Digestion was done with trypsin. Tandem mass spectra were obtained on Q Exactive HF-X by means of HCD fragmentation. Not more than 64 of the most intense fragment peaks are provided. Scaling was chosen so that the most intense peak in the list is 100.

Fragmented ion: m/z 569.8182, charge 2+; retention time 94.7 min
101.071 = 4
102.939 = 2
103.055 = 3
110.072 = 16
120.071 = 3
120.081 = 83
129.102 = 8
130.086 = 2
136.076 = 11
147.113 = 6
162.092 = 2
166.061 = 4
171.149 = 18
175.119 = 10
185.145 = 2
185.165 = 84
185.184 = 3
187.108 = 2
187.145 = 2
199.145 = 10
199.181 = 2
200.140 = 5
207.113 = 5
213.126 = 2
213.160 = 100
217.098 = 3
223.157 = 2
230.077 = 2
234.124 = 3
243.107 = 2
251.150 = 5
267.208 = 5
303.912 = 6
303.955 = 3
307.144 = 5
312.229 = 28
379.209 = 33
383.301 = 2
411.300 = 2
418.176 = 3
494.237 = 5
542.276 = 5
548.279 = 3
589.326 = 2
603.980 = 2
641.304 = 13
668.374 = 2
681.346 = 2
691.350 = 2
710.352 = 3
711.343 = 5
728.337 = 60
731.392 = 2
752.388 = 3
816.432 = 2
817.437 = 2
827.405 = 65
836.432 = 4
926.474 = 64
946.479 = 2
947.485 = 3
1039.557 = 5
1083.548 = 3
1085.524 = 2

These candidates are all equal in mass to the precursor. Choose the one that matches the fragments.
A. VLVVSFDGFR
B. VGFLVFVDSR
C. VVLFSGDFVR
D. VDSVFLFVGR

A, sequence VLVVSFDGFR.

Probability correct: 99%
Labelled peaks: 213.160: b2; 185.165: a2; 120.081: Imm-F; 827.405: y7; 926.474: y8; 728.337: y6; 379.209: y3; 312.229: b3; 171.149: VV-CO internal; 641.304: y5; 175.119: y1; 199.145: VV internal; 1039.557: y9; 494.237: y4; 383.301: a4; 187.108: VS internal; 411.300: b4